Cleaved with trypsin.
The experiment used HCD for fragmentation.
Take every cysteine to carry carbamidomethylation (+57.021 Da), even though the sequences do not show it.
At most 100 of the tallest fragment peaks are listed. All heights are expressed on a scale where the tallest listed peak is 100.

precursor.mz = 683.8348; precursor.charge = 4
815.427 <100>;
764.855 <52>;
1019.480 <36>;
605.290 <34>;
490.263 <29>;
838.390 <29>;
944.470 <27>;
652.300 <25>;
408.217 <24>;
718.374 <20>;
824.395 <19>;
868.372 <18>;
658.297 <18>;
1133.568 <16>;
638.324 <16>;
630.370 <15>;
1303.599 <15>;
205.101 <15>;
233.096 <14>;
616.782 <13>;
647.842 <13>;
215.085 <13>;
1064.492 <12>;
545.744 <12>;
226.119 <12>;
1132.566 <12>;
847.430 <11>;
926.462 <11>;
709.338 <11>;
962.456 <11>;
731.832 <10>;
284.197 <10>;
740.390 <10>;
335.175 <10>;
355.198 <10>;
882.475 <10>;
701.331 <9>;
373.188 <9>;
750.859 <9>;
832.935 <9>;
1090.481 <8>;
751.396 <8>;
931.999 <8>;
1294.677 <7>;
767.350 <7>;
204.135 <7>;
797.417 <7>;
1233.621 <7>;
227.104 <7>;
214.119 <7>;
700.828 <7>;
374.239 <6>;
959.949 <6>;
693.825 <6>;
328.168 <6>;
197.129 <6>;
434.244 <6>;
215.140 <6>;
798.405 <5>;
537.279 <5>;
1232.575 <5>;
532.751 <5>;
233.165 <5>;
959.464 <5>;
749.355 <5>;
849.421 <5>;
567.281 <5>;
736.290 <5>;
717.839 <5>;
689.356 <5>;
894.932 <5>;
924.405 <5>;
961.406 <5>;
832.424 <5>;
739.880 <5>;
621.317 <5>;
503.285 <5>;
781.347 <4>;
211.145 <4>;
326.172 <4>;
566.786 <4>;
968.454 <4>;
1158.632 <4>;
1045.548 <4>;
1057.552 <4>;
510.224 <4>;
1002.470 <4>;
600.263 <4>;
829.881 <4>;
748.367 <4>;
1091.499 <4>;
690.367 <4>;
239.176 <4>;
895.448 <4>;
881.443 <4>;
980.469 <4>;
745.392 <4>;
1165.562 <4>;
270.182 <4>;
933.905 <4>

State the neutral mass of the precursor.
Subtract 1.00728 from the m/z and multiply the result by 4: 2731.310 Da.

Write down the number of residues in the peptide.
It contains 25 residues.

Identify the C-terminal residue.
Arginine, i.e. R.

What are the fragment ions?
internal PL 211.145; b3 214.119; internal PQ 226.119; internal PE 227.104; internal PLD 326.172; internal PEK 355.198; internal PQF 373.188; y7²⁺ 408.217; y4 490.263; internal PEKPD 567.281; y5 605.290; b12²⁺ 616.782; b13²⁺ 652.300; b14²⁺ 700.828; b14²⁺ iso1 701.331; y6 718.374; b21³⁺ 748.367; b15²⁺ 764.855; y7-H2O 797.417; y7-NH3 798.405; y7 815.427; b16-NH3²⁺ 829.881; b16²⁺ 838.390; b17²⁺ 894.932; y8-H2O 926.462; y8 944.470; b10-H2O 962.456; y17-NH3²⁺ 968.454; b10 980.469; y9 1057.552; b22²⁺ 1165.562; b13 1303.599

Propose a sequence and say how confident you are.
AAAPEKPDAEHDAPQFIEPLDSIDR
Confidence: 0.99
Alternative assignments: none close
Probable second peptide in the scan: IAVVANPSHLEAVDPVVMGK, charge 3, m/z 682.71; its peaks: y2 204.135; b3 284.197; y3 335.175; y4 434.244; y6 630.370; y7 745.392; y12 1294.677